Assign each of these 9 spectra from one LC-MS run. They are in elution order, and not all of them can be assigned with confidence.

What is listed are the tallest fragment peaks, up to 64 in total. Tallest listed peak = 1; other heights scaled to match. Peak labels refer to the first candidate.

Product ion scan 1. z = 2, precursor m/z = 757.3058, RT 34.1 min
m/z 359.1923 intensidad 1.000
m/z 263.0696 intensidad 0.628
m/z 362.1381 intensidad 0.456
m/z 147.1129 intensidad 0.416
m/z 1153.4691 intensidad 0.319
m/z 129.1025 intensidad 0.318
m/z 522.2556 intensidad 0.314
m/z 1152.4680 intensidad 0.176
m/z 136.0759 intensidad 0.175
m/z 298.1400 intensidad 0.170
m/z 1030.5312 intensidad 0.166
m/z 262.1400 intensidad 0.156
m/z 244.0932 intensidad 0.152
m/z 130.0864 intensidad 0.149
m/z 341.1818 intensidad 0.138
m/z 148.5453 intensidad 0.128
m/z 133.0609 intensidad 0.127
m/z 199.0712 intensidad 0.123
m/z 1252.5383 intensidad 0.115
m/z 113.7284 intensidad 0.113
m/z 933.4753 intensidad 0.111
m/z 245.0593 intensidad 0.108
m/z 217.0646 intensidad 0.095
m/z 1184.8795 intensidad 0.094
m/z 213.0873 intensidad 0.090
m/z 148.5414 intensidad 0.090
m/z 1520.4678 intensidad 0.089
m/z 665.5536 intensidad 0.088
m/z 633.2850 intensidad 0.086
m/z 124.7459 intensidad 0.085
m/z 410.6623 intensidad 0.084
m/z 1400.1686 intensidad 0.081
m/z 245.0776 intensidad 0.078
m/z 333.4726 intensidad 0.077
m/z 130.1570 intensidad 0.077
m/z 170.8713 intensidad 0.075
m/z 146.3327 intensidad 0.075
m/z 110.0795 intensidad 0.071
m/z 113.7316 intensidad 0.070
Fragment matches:
| m/z | ion |
|---|---|
| 147.11 | y1 +K |
| 262.14 | y2 +D |
| 359.19 | y3 +P |
| 522.26 | y4 +Y |
| 1152.47 | y9 |
| 263.07 | b2 +M[Oxidation]D |
| 362.14 | b3 +V |
| 129.10 | y1-H2O |
| 130.09 | y1-NH3 |
| 341.18 | y3-H2O |
| 633.29 | y5-H2O |
| 199.07 | b2-CH4SO |
| 245.06 | b2-H2O |
| 298.14 | b3-CH4SO |
| 213.09 | internal-PD |
| 245.08 | internal-DE |
| 136.08 | Imm-Y |
Call: M[Oxidation]DVDEEQEYPDK
Estimated confidence: almost certain
Modified residues: oxidation on M1 | Calculated mass: 1512.5926 Da | Share of listed intensity explained: 66% | Cleavages seen: 6 of 11 | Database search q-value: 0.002 | Order not shown by the fragments: M1-D2, D4-E8

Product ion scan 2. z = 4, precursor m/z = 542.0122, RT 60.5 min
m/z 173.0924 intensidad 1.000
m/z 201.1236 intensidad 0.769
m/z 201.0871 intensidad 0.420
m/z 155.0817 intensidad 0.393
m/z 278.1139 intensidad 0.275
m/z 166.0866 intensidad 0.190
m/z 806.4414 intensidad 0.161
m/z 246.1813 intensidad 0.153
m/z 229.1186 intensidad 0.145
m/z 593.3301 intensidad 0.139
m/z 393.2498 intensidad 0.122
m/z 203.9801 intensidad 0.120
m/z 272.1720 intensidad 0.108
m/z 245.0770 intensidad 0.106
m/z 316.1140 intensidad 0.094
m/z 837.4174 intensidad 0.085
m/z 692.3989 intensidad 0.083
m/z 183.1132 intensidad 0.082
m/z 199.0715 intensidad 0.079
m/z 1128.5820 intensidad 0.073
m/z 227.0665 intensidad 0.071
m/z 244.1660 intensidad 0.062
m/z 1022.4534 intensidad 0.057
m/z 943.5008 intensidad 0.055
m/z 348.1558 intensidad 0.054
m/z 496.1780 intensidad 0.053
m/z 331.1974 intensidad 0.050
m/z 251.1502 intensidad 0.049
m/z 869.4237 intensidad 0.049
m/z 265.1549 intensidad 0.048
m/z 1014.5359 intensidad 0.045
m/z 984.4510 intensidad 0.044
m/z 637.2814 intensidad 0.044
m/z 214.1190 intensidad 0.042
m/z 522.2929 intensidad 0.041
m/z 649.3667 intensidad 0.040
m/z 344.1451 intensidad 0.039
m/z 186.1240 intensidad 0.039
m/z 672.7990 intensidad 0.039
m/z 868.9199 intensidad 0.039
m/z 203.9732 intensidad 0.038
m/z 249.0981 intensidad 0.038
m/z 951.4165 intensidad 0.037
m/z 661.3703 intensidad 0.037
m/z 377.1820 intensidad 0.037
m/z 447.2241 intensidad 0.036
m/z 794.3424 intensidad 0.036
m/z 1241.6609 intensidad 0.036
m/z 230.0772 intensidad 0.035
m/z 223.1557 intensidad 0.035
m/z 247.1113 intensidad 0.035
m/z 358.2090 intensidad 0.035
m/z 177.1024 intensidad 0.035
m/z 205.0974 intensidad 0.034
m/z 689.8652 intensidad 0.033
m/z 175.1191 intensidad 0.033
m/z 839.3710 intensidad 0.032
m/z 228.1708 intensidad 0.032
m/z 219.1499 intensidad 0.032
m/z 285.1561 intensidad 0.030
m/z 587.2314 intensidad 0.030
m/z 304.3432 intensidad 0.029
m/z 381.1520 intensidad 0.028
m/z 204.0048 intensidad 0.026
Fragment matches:
| m/z | ion |
|---|---|
| 246.18 | y2 +VK |
| 393.25 | y3 +F |
| 522.29 | y4 +E |
| 593.33 | y5 +A |
| 692.40 | y6 +V |
| 806.44 | y7 +N |
| 943.50 | y8 +H |
| 1014.54 | y9 +A |
| 1128.58 | y10 +N |
| 1241.66 | y11 +L |
| 689.87 | y12^2+ +H |
| 868.92 | y15^2+ +DNE |
| 201.09 | b2 +AE |
| 316.11 | b3 +D |
| 228.17 | y2-H2O |
| 951.42 | b17-H2O^2+ |
| 173.09 | a2 |
| 285.16 | internal-NVA |
| 344.15 | internal-DLD |
| 348.16 | internal-AEF |
| 381.15 | internal-NEH |
| 447.22 | internal-VAEF |
| 496.18 | internal-DNEH |
| 869.42 | y15^2+ isotope |
Call: AEDLDNEHLNAHNVAEFVK
Estimated confidence: almost certain
Modified residues: none | Calculated mass: 2164.0185 Da | Share of listed intensity explained: 45% | Cleavages seen: 14 of 18 | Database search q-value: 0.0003 | Order not shown by the fragments: A1-E2, D5-E7, V18-K19

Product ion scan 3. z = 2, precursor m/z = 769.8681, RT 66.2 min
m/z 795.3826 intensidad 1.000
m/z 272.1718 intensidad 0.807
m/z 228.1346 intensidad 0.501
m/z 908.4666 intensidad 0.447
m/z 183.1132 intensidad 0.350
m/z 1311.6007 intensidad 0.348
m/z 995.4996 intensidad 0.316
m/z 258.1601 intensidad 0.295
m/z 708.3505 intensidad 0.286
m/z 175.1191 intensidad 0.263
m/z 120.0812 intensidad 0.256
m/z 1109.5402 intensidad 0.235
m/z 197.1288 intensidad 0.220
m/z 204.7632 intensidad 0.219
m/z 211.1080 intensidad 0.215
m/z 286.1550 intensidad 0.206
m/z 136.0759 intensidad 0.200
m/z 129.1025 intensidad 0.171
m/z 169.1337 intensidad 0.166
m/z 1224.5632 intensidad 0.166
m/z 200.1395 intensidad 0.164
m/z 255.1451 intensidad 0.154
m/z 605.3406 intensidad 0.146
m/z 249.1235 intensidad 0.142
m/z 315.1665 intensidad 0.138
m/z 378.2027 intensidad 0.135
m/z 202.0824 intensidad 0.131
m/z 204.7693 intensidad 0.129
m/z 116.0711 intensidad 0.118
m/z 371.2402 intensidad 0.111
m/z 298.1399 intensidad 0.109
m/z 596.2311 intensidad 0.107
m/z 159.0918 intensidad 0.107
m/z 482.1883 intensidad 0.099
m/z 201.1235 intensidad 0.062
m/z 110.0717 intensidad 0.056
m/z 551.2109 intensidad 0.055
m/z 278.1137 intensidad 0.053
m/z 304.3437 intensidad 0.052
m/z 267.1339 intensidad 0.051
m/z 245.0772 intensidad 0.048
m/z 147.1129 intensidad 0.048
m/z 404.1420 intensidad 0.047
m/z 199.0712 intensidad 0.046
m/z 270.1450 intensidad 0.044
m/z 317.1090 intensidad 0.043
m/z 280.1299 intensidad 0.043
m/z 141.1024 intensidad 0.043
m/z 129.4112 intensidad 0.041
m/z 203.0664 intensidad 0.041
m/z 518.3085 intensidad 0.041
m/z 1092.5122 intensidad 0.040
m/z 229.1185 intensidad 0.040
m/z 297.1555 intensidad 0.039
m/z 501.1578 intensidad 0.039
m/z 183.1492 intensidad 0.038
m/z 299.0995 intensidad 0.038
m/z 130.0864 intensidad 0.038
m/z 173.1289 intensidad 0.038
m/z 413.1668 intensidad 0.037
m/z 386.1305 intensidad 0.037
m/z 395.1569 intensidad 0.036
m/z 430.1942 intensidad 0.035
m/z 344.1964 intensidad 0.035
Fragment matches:
| m/z | ion |
|---|---|
| 175.12 | y1 +R |
| 272.17 | y2 +P |
| 371.24 | y3 +V |
| 518.31 | y4 +F |
| 605.34 | y5 +S |
| 708.35 | y6 +C |
| 795.38 | y7 +S |
| 908.47 | y8 +L |
| 995.50 | y9 +S |
| 1109.54 | y10 +N |
| 1224.56 | y11 +D |
| 1311.60 | y12 +S |
| 228.13 | b2 +LN |
| 315.17 | b3 +S |
| 430.19 | b4 +D |
| 255.15 | y2-NH3 |
| 1092.51 | y10-NH3 |
| 211.11 | b2-NH3 |
| 297.16 | b3-H2O |
| 298.14 | b3-NH3 |
| 413.17 | b4-NH3 |
| 200.14 | a2 |
| 169.13 | internal-VP-CO |
| 173.13 | internal-SL-CO |
| 183.11 | internal-SL-H2O |
| 197.13 | internal-VP |
| 201.12 | internal-SL |
| 202.08 | internal-NS |
| 203.07 | internal-SD |
| 299.10 | internal-NSD-H2O |
| 317.11 | internal-NSD |
| 344.20 | internal-FVP |
| 404.14 | internal-SDNS |
| 120.08 | Imm-F |
Call: LNSDNSLSCSFVPR
Estimated confidence: almost certain
Modified residues: none | Calculated mass: 1537.7195 Da | Share of listed intensity explained: 72% | Cleavages seen: 12 of 13 | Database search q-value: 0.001 | Order not shown by the fragments: L1-N2

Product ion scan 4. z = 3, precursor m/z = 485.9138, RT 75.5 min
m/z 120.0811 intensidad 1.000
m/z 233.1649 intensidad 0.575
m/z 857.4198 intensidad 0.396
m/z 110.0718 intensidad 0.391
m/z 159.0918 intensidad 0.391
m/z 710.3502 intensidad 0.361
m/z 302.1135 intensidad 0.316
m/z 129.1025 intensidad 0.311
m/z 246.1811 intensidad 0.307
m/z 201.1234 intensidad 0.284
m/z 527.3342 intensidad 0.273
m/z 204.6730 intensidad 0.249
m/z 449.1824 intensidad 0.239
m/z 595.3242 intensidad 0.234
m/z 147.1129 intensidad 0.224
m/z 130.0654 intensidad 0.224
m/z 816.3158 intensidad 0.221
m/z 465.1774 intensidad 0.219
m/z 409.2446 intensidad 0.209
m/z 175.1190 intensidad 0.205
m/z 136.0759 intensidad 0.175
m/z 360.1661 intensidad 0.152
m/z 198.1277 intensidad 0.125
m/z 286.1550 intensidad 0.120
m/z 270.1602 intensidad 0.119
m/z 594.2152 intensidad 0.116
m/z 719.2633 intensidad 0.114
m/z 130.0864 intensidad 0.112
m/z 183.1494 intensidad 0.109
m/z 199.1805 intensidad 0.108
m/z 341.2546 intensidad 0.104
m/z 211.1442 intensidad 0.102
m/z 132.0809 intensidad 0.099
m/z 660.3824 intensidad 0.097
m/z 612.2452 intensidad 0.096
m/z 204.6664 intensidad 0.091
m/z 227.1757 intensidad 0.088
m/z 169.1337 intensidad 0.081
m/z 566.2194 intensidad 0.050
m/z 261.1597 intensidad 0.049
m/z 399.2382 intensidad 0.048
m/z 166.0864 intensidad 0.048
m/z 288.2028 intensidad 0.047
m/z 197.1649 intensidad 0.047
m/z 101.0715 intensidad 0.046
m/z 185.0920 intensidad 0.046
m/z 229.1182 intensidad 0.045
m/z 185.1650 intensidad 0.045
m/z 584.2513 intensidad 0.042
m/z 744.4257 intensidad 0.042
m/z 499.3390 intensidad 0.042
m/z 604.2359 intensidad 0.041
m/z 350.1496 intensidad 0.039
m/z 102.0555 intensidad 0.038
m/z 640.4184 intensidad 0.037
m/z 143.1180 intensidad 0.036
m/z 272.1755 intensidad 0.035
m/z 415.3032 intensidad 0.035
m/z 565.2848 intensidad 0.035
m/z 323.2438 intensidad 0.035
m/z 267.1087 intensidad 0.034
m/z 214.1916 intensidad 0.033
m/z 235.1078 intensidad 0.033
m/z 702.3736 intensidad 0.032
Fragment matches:
| m/z | ion |
|---|---|
| 166.09 | y1 +F |
| 360.17 | y3 +HG |
| 604.24 | y5 +DE |
| 719.26 | y6 +D |
| 816.32 | y7 +P |
| 341.25 | b3 +KLV |
| 527.33 | b4 +W |
| 640.42 | b5 +I |
| 323.24 | b3-H2O |
| 214.19 | a2 |
| 499.34 | a4 |
| 399.24 | internal-LVW |
| 594.22 | internal-PDDEH |
| 102.06 | Imm-E |
| 110.07 | Imm-H |
| 120.08 | Imm-F |
| 159.09 | Imm-W |
Call: KLVWIPDDEHGF
Estimated confidence: highly likely
Modified residues: none | Calculated mass: 1454.7194 Da | Share of listed intensity explained: 32% | Cleavages seen: 7 of 11 | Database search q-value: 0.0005 | Order not shown by the fragments: K1-V3, D8-E9, H10-G11

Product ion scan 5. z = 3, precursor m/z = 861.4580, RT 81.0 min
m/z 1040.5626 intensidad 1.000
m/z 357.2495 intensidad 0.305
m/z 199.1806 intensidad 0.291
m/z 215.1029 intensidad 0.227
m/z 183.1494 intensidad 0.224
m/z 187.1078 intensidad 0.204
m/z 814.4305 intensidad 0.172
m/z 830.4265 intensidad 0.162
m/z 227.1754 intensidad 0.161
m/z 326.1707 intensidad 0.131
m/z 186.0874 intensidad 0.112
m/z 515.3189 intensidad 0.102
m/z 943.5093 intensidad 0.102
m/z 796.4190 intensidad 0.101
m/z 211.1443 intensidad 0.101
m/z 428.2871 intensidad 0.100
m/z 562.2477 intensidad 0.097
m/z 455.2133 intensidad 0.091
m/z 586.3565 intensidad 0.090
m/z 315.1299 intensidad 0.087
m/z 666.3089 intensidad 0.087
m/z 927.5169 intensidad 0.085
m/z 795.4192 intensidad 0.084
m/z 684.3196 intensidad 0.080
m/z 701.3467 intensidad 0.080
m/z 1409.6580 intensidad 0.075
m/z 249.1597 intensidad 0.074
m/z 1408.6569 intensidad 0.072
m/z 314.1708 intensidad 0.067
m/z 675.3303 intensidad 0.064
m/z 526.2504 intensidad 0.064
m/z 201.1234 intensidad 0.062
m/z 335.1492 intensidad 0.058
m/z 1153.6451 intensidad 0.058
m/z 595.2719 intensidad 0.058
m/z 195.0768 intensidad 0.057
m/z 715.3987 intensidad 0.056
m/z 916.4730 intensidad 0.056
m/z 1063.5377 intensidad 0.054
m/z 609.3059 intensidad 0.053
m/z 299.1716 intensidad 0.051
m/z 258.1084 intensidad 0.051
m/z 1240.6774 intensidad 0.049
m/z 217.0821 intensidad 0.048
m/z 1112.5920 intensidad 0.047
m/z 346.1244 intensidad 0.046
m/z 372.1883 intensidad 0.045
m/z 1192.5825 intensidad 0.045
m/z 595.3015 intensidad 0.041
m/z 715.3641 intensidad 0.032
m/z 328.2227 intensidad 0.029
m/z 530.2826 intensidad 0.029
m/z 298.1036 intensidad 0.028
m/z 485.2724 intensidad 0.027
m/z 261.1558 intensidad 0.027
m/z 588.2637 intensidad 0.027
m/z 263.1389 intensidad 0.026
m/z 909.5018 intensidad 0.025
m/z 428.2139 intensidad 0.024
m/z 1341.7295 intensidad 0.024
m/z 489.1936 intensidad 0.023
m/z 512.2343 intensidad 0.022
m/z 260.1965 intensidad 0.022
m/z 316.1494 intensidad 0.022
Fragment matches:
| m/z | ion |
|---|---|
| 260.20 | y2 +LK |
| 357.25 | y3 +P |
| 428.29 | y4 +A |
| 515.32 | y5 +S |
| 586.36 | y6 +A |
| 715.40 | y7 +E |
| 830.43 | y8 +D |
| 943.51 | y9 +L |
| 1040.56 | y10 +P |
| 1153.65 | y11 +I |
| 1240.68 | y12 +S |
| 1341.73 | y13 +T |
| 227.18 | b2 +LI |
| 328.22 | b3 +T |
| 530.28 | b5 +DS |
| 715.36 | b7 +GQ |
| 814.43 | b8 +V |
| 927.52 | b9 +L |
| 1112.59 | b11 +GQ |
| 249.16 | y5-H2O^2+ |
| 796.42 | b8-H2O |
| 909.50 | b9-H2O |
| 199.18 | a2 |
| 183.15 | internal-IP-CO |
| 186.09 | internal-GQ |
| 201.12 | internal-SI |
| 211.14 | internal-IP |
| 217.08 | internal-TD |
| 258.11 | internal-QE |
| 299.17 | internal-LGQ |
| 315.13 | internal-GQE |
| 326.17 | internal-PLD |
| 372.19 | internal-SGQV |
| 428.21 | internal-LGQE |
| 455.21 | internal-PLDE |
| 526.25 | internal-PLDEA |
Call: LITDSGQVLGQETSIPLDEASAPLK
Estimated confidence: almost certain
Modified residues: none | Calculated mass: 2581.3487 Da | Share of listed intensity explained: 70% | Cleavages seen: 19 of 24 | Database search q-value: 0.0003 | Order not shown by the fragments: D4-S5, G6-Q7, G10-Q11, L24-K25

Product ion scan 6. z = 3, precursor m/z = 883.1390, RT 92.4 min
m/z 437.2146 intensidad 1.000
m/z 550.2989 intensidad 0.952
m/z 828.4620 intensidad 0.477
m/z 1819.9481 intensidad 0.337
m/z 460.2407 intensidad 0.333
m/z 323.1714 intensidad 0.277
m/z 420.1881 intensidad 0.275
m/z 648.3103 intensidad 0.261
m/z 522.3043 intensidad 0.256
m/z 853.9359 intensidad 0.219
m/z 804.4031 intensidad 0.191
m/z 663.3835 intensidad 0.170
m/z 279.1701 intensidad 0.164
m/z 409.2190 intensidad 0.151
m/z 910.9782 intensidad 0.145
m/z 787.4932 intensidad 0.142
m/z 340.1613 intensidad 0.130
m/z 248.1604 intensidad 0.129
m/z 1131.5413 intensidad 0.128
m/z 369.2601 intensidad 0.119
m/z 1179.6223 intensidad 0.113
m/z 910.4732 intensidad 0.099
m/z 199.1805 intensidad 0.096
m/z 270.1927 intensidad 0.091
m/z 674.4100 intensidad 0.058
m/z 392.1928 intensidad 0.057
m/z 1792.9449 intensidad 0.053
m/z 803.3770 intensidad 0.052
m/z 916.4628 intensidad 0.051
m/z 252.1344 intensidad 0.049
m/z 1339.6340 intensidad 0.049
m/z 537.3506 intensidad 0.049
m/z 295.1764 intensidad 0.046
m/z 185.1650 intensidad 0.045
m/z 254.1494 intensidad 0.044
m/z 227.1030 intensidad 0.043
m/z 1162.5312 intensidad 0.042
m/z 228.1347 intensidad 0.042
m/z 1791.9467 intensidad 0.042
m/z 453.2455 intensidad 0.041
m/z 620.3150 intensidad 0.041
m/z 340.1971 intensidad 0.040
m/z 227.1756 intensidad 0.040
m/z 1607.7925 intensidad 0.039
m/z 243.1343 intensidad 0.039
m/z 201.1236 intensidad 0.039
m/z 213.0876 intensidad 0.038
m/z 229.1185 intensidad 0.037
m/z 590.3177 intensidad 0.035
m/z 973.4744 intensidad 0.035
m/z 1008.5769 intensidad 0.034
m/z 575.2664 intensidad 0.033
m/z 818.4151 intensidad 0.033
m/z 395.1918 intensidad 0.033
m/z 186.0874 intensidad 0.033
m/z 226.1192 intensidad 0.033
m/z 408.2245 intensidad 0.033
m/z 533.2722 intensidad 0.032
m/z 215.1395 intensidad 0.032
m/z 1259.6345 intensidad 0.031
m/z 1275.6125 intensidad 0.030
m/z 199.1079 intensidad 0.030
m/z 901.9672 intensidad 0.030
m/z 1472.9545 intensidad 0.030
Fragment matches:
| m/z | ion |
|---|---|
| 279.17 | y2 +LF |
| 828.46 | y8 |
| 270.19 | b2 +LR |
| 369.26 | b3 +V |
| 537.35 | b5 +PA |
| 674.41 | b6 +H |
| 787.49 | b7 +L |
| 1179.62 | b11 |
| 590.32 | b11^2+ |
| 1607.79 | b16 |
| 804.40 | b16^2+ |
| 853.94 | b17^2+ +V |
| 1819.95 | b18 +I |
| 910.47 | b18^2+ |
| 901.97 | b18-NH3^2+ |
| 1791.95 | a18 |
| 186.09 | internal-GAG |
| 226.12 | internal-PGA |
| 252.13 | internal-PPG |
| 323.17 | internal-PPGA |
| 340.16 | internal-PGAN |
| 437.21 | internal-PPGAN |
| 453.25 | internal-PGANL |
| 550.30 | internal-PPGANL |
| 910.98 | b18^2+ isotope |
| 1792.94 | a18 isotope |
Call: LRVPAHLGYGDQGAGDVIPPGANLLF
Estimated confidence: highly likely
Modified residues: none | Calculated mass: 2646.3918 Da | Share of listed intensity explained: 63% | Cleavages seen: 10 of 25 | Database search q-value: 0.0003 | Order not shown by the fragments: L1-R2, P4-A5, G8-D11, Q12-D16, P19-L24, L25-F26

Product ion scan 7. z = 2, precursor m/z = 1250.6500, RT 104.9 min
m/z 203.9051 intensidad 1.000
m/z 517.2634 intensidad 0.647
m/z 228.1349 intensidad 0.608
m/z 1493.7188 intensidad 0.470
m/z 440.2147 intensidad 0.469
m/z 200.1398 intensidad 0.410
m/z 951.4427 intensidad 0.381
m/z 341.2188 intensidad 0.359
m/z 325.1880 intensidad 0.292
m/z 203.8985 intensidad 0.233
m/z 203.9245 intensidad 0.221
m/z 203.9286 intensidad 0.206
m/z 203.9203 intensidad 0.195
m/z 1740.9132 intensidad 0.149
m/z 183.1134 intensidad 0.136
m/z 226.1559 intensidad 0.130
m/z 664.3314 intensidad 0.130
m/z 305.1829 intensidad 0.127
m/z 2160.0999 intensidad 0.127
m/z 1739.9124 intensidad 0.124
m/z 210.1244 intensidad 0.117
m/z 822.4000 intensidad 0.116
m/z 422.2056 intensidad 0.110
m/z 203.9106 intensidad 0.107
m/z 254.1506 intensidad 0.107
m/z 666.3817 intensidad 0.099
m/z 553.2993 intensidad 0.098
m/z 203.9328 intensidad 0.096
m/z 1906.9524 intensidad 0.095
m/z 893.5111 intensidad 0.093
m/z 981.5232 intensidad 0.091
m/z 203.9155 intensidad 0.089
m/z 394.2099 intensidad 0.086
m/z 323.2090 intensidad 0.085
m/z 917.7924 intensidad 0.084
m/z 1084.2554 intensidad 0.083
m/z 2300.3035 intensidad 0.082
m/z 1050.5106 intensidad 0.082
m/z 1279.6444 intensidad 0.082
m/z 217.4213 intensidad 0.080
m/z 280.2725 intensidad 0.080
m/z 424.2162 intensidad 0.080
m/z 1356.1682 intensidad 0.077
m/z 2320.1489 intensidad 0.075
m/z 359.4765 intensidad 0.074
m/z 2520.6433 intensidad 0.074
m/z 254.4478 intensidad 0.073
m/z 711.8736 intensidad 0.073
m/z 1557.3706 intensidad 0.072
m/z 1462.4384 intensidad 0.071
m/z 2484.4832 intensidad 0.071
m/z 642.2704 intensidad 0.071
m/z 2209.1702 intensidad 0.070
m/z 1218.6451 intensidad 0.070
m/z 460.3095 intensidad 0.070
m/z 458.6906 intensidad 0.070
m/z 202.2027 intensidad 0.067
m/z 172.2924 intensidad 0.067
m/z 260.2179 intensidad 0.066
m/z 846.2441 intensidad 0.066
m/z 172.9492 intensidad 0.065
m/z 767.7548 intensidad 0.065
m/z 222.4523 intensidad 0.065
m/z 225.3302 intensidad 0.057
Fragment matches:
| m/z | ion |
|---|---|
| 305.18 | y3 +GTK |
| 517.26 | y5 +PD |
| 664.33 | y6 +F |
| 822.40 | y8 +GT |
| 951.44 | y9 +E |
| 1050.51 | y10 +V |
| 1493.72 | y14 |
| 228.13 | b2 +QV |
| 341.22 | b3 +L |
| 893.51 | b9 |
| 210.12 | b2-H2O |
| 323.21 | b3-H2O |
| 200.14 | a2 |
| 254.15 | internal-PGV |
| 325.19 | internal-PGVA |
| 440.21 | internal-PGVAD |
| 553.30 | internal-PGVADL |
Call: QVLPGVADLISEVQVEGTFPDGTK isolated at M+1
Estimated confidence: highly likely
Modified residues: none | Calculated mass: 2498.2904 Da | Share of listed intensity explained: 46% | Cleavages seen: 10 of 23 | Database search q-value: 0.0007 | Order not shown by the fragments: Q1-V2, P4-L9, S11-Q14, G17-T18, P20-D21, G22-K24

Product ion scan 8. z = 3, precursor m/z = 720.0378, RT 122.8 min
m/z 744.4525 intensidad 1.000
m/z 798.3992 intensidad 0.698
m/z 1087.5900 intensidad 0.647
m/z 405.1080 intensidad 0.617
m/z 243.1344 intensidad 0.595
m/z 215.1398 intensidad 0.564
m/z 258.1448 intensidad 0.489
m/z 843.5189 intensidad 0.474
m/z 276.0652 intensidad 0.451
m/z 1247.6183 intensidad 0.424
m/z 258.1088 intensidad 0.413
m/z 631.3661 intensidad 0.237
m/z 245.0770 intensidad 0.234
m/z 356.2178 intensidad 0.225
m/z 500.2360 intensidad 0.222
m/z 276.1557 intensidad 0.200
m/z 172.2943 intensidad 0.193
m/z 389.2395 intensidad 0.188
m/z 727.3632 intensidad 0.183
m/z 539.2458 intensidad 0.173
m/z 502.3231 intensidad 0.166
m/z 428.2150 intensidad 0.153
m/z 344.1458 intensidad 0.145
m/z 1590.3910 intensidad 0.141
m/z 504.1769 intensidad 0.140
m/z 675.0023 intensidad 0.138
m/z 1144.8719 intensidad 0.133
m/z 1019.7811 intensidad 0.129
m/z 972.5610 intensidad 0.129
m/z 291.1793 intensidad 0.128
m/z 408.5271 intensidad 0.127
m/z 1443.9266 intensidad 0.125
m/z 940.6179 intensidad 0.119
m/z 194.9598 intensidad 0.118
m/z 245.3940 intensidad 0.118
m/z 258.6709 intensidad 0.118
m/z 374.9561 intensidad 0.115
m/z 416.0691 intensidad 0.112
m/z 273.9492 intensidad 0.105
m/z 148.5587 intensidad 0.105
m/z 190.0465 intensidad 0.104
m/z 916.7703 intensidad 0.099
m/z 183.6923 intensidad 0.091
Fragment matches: -
Call: no confident match

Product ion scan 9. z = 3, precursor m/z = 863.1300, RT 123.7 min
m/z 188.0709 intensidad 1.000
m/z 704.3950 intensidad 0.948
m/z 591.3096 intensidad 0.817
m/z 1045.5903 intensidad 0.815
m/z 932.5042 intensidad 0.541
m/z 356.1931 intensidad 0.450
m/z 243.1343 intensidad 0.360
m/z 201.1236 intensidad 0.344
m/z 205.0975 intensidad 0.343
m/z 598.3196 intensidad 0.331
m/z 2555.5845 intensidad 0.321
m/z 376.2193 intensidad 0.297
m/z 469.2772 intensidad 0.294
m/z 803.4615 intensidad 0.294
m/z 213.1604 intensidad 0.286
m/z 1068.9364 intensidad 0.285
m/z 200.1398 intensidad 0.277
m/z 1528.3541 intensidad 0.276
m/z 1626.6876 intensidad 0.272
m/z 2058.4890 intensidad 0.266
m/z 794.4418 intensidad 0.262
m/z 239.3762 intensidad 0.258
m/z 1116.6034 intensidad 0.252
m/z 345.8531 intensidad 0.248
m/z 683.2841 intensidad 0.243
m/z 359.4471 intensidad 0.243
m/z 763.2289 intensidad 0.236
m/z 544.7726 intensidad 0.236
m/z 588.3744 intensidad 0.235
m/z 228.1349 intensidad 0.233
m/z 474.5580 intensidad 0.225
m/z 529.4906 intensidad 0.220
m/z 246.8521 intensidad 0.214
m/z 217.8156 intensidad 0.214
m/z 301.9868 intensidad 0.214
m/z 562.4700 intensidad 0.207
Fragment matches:
| m/z | ion |
|---|---|
| 376.22 | y4 |
| 591.31 | y6 +SQ |
| 704.40 | y7 +I |
| 803.46 | y8 +V |
| 932.50 | y9 +E |
| 1045.59 | y10 +I |
| 228.13 | b2 +NL |
| 356.19 | b3 +Q |
| 469.28 | b4 +L |
| 598.32 | b5 +E |
| 201.12 | y2-NH3 |
| 794.44 | b7-H2O |
| 200.14 | a2 |
| 213.16 | internal-VI |
| 243.13 | internal-LE |
Call: NLQLETLNSDLNSVIEVISQSAAK isolated at M+1
Estimated confidence: highly likely
Modified residues: none | Calculated mass: 2585.3548 Da | Share of listed intensity explained: 52% | Cleavages seen: 10 of 23 | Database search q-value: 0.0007 | Order not shown by the fragments: N1-L2, T6-V14, S19-Q20, S21-K24

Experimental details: The proteins had been digested by trypsin. Instrument of acquisition: Q Exactive.